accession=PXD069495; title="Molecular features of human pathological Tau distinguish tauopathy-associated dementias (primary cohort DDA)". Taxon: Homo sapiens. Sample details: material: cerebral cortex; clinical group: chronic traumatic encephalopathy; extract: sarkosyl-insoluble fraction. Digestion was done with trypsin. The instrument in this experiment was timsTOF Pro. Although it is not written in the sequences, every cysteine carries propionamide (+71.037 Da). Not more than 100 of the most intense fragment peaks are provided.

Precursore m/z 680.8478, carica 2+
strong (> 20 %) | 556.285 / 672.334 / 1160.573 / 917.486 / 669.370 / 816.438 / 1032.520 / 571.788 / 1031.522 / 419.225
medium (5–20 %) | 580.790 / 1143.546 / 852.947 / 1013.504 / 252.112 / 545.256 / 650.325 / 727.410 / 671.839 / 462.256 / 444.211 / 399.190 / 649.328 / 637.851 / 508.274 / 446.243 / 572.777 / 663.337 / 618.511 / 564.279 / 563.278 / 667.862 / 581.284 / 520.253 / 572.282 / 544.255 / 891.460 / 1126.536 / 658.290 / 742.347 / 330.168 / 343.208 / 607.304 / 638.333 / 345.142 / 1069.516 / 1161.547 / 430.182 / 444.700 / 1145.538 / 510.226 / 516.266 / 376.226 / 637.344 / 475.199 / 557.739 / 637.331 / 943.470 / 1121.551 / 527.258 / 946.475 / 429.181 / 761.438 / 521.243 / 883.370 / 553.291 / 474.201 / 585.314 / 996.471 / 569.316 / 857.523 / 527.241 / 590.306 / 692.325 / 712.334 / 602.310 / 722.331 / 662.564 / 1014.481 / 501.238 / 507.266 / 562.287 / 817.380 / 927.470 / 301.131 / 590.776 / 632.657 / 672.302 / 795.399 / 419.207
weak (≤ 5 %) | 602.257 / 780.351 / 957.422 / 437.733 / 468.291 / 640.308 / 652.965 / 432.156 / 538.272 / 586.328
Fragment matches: internal HN = 252.112, b3 = 330.168, internal ENT = 345.142, y4 = 419.225, b4 = 444.211, y9-H2O²⁺ = 507.266, y9²⁺ = 516.266, b9-NH3²⁺ = 520.253, b5-H2O = 527.241, y5-H2O = 538.272, b5 = 545.256, y5 = 556.285, y10-H2O²⁺ = 571.788, y10-NH3²⁺ = 572.282, y10²⁺ = 580.790, y11²⁺ = 637.331, y6 = 669.370, parent-H2O²⁺ = 671.839, parent-NH3²⁺ = 672.334, b6 = 692.325, y7 = 816.438, y8 = 917.486, y9 = 1031.522, y9 13C = 1032.520, y10-NH3 = 1143.546, y10 = 1160.573
Rank 1: SLENTFIHNTGK
Match confidence: very strong
Modifications: none
Calculated monoisotopic mass: 1359.6783 Da
Precursor mass error: +2.0 ppm
Bond coverage: 8 of 11
Source protein: Receptor-type tyrosine-protein phosphatase zeta (PTPRZ1, P23471)
Residues: 89-100
Neutral mass: 1359.681 Da
Specificity: one end was not made by the enzyme
Stretches of unproven order: N9-K12